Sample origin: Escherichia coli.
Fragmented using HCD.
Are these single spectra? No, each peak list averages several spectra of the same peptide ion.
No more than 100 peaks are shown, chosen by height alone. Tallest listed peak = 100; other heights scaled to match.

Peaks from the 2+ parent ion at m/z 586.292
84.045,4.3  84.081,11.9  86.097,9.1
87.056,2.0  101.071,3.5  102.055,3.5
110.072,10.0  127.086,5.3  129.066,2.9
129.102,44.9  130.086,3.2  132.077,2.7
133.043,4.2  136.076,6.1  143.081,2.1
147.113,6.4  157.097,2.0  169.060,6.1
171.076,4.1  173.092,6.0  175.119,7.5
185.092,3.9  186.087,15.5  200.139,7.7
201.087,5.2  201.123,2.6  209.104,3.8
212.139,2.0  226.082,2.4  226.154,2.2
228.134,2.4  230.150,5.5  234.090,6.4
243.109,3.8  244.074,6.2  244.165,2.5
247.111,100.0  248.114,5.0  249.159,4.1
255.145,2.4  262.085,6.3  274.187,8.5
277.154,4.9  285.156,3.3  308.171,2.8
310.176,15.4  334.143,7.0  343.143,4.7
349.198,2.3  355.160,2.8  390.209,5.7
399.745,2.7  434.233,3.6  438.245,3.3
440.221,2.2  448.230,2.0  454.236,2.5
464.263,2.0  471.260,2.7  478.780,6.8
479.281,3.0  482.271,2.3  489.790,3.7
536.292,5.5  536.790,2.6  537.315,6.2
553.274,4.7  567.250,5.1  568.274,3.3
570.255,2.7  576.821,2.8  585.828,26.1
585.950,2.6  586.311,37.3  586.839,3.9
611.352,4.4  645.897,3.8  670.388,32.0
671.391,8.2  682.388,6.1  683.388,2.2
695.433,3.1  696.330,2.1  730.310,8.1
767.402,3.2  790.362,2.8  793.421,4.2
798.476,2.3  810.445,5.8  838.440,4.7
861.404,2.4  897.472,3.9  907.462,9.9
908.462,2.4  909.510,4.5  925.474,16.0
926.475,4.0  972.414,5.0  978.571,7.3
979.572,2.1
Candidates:
#1 TKHAVTEASPM: firm, 99%
Matched intensity: 31%
Bonds covered: 6 of 10
Protein: Small ribosomal subunit protein bS6 (rpsF, P02358)
Residues: 92-102
Protein's organism: Escherichia coli
Order not fixed by the main ion series: T1-K2, H3-A4, T6-E7, P10-M11
Fragment annotation: 84.045 (Imm-E-H2O) | 84.081 (Imm-K-NH3) | 102.055 (Imm-E) | 110.072 (Imm-H) | 212.139 (b2-H2O) | 230.150 (b2) | 247.111 (y2) | 248.114 (y2 13C) | 308.171 (int HAV) | 334.143 (y3) | 349.198 (b3-H2O) | 438.245 (b4) | 454.236 (b9-H2O++) | 537.315 (b5) | 767.402 (b7) | 810.445 (a8) | 838.440 (b8) | 897.472 (a9) | 907.462 (b9-H2O) | 908.462 (b9-H2O 13C) | 925.474 (b9) | 926.475 (b9 13C)